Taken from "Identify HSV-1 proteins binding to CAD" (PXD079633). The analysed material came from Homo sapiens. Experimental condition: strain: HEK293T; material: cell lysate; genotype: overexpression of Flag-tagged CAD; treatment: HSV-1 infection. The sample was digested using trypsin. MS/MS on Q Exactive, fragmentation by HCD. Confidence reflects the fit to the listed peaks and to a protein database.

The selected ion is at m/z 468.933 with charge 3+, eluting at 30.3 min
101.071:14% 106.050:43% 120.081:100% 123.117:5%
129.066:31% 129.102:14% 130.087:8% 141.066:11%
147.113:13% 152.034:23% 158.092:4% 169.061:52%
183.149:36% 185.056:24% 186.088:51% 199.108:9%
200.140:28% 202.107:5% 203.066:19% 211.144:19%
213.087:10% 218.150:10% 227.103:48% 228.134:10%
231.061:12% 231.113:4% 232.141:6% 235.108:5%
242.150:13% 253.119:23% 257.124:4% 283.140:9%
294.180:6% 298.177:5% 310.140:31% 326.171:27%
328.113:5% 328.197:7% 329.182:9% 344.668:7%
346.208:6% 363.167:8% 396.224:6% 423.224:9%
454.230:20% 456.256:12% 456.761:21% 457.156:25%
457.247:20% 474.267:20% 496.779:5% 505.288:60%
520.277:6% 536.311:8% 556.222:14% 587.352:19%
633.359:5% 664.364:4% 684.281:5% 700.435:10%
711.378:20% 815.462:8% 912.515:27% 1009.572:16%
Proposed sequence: GQPLPPDLLQQAK
Match confidence: almost certain, 99%
PTMs: none
Chemical formula: C63H105N17O19
Calculated monoisotopic mass: 1403.7773 Da
Matched intensity: 47%
Bonds covered: 11 of 12
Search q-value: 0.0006
Species: Homo sapiens
Neutral mass: 1403.777 Da
Order not shown by the fragments: G1-Q2
Labelled peaks:
101.071:14%[immonium Q] 106.050:43%[unknown] 120.081:100%[unknown] 123.117:5%[unknown]
129.066:31%[unknown] 129.102:14%[y1-H2O] 130.087:8%[y1-NH3] 141.066:11%[unknown]
147.113:13%[y1] 152.034:23%[unknown] 158.092:4%[a2] 169.061:52%[b2-NH3]
183.149:36%[unknown] 185.056:24%[unknown] 186.088:51%[b2] 199.108:9%[unknown]
200.140:28%[y2-H2O] 202.107:5%[unknown] 203.066:19%[unknown] 211.144:19%[unknown]
213.087:10%[unknown] 218.150:10%[y2] 227.103:48%[unknown] 228.134:10%[unknown]
231.061:12%[unknown] 231.113:4%[unknown] 232.141:6%[unknown] 235.108:5%[unknown]
242.150:13%[unknown] 253.119:23%[unknown] 257.124:4%[unknown] 283.140:9%[b3]
294.180:6%[y5^2] 298.177:5%[unknown] 310.140:31%[PPD internal] 326.171:27%[PDL internal]
328.113:5%[unknown] 328.197:7%[y3-H2O] 329.182:9%[y3-NH3] 344.668:7%[unknown]
346.208:6%[y3] 363.167:8%[unknown] 396.224:6%[b4] 423.224:9%[LPPD internal]
454.230:20%[unknown] 456.256:12%[y4-H2O] 456.761:21%[y8^2] 457.156:25%[unknown]
457.247:20%[unknown] 474.267:20%[y4] 496.779:5%[y9-NH3^2] 505.288:60%[y9^2]
520.277:6%[PLPPD internal] 536.311:8%[PPDLL internal] 556.222:14%[unknown] 587.352:19%[y5]
633.359:5%[PLPPDL internal] 664.364:4%[PPDLLQ internal] 684.281:5%[unknown] 700.435:10%[y6]
711.378:20%[unknown] 815.462:8%[y7] 912.515:27%[y8] 1009.572:16%[y9]